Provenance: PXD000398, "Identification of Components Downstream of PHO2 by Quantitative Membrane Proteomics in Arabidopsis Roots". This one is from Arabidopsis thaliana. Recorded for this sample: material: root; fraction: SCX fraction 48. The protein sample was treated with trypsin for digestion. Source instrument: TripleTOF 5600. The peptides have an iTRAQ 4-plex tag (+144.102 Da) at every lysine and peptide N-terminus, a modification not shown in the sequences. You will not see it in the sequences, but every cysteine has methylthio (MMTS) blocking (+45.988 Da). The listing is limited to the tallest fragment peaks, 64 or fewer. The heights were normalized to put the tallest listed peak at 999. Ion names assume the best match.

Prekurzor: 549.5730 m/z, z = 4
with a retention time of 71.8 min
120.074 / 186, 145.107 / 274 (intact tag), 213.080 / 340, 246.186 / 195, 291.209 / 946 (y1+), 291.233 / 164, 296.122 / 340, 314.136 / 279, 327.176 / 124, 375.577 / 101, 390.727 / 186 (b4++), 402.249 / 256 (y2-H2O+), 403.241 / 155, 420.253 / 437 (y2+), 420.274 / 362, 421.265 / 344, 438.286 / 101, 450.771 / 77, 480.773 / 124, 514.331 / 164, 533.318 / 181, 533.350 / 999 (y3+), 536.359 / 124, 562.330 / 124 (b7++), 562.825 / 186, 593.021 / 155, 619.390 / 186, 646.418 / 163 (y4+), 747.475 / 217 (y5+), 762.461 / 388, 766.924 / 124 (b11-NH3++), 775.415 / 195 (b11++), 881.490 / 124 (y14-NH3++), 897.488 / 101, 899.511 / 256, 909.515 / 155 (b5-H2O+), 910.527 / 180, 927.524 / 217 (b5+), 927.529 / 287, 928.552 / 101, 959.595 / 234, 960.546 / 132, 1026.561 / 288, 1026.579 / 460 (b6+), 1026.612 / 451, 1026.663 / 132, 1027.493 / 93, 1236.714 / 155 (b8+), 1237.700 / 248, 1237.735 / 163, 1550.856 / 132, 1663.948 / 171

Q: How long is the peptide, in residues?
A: 15 residues.

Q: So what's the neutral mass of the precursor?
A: Applying (m/z − 1.00728) × 4 yields 2194.263 Da.

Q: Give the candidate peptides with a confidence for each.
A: KFESFVPIPDTLLEK
Confidence in the match: 99%
Not ruled out: none

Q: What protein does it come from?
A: Protein STABILIZED1 (STA1, Q9ZT71), residues 271 to 285 (other genes whose proteins hold it: 3).

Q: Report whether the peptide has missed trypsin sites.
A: 1 missed, following K1.

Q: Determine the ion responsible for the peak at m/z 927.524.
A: Assignment for m/z 927.524: b5+, i.e. the first 5 residues (KFESF), charge 1+.

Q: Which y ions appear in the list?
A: y1, y2, y3, y4 and y5.